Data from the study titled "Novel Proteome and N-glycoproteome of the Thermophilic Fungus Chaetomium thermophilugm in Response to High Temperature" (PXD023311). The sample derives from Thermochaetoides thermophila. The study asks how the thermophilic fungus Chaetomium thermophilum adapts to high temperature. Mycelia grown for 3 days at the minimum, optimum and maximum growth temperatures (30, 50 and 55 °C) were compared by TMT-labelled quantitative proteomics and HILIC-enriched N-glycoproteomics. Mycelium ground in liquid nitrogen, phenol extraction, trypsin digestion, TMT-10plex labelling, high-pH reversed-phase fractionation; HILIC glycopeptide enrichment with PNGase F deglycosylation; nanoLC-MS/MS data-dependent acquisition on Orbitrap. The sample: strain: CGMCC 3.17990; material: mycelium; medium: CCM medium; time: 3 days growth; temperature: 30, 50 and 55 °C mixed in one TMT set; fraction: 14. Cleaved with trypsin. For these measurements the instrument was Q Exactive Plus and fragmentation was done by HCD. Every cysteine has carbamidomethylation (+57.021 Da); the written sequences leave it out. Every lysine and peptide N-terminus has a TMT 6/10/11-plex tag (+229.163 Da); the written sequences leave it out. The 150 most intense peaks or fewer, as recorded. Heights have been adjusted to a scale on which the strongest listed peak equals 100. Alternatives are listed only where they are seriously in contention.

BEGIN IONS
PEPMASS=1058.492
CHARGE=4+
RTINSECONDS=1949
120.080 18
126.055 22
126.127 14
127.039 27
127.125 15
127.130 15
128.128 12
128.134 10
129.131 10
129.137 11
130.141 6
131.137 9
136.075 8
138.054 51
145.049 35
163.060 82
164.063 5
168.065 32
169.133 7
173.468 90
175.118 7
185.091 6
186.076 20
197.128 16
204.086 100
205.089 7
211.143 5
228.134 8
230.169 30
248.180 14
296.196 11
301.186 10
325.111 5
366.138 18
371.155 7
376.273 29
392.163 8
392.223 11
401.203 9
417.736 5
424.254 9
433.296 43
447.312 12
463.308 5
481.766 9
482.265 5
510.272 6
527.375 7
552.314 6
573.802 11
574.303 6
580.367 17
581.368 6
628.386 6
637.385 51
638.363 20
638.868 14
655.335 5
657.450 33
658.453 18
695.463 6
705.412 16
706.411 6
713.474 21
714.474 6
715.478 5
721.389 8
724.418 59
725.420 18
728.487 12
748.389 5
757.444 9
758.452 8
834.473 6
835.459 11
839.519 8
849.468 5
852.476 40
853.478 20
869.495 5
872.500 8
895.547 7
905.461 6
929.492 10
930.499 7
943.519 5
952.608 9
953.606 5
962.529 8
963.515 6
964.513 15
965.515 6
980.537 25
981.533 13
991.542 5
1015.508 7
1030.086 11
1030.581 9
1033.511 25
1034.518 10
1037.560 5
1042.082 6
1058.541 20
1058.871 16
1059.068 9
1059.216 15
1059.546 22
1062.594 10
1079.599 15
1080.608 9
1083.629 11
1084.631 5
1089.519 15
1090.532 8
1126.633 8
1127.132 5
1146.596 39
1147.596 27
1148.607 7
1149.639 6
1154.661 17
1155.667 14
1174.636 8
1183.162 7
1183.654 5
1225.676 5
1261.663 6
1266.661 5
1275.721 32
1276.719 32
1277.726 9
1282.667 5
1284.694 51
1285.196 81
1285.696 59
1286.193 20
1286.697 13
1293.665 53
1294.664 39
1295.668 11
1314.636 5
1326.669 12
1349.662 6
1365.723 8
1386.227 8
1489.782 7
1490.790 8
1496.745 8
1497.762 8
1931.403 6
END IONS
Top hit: AN(+1864.63)WTQLFPVVQQSGFGK as its M+1 isotope, probability 90%
PTMs: an N-glycan of composition HexNAc2Hex9 on N2
Share of listed intensity explained: 50%
Residues the ladder does not order: A1-L6, P8-V9
Peak identities:
376.273,y1
433.296,y2
580.367,y3
637.385,y4
724.418,y5
852.476,y6
980.537,y7
1079.599,y8
1275.721,y10
638.363,y10^2
943.519,b6
834.473,y6-H2O
417.736,y6-H2O^2
962.529,y7-H2O
963.515,y7-NH3
481.766,y7-H2O^2
138.054,HexNAc fragment
168.065,HexNAc-2H2O
186.076,HexNAc-H2O
204.086,HexNAc
366.138,HexHexNAc
1183.162,Y0^2
1284.694,Y1^2
1386.227,Y2^2
169.133,internal-PV-CO
197.128,internal-PV
228.134,internal-VQ
296.196,internal-PVV
424.254,internal-PVVQ
552.314,internal-PVVQQ
120.080,imm. F
230.169,tag ion
126.127,reporter ion
127.125,reporter ion
127.130,reporter ion
128.128,reporter ion
128.134,reporter ion
129.131,reporter ion
129.137,reporter ion
130.141,reporter ion
131.137,reporter ion
205.089,HexNAc iso1
482.265,y7-H2O^2 iso1
581.368,y3 iso1
638.868,y10^2 iso1
725.420,y5 iso1
853.478,y6 iso1
964.513,y7-NH3 iso1
965.515,y7-NH3 iso2
981.533,y7 iso1
1080.608,y8 iso1
1183.654,Y0^2 iso1
1276.719,y10 iso1
1277.726,y10 iso2
1285.196,Y1^2 iso1
1285.696,Y1^2 iso2
1286.193,Y1^2 iso3